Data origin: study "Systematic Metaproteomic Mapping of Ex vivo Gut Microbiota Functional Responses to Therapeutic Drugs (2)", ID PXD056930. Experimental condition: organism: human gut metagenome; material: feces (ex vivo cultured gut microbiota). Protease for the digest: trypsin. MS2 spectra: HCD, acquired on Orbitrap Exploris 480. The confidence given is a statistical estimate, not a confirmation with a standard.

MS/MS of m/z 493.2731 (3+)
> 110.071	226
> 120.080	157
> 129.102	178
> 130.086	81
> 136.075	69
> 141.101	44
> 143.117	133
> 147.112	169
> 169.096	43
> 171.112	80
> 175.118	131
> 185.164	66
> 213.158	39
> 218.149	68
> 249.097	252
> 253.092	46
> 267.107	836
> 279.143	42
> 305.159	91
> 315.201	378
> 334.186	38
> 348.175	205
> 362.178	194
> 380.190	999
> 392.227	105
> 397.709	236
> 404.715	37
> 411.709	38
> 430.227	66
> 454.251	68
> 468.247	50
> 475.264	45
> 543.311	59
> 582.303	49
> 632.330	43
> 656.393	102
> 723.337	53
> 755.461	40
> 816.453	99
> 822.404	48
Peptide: HDDKGGLVLIDPAK
ID confidence: 99%
Elemental formula: C65H108N18O21
Calculated monoisotopic mass: 1476.7936 Da
Mass error: +2.6 ppm
Intensity explained: 29%
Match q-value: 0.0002
Measured neutral mass: 1476.797 Da
Annotation: 110.07: immonium H, 129.10: y1-H2O+, 130.09: y1-NH3+, 147.11: y1+, 218.15: y2+, 253.09: b2+, 315.20: y3+, 411.71: b8++, 430.23: y4+, 468.25: b9++, 543.31: y5+, 582.30: b11++, 656.39: y6+, 723.34: b7+, 755.46: y7+, 822.40: b8+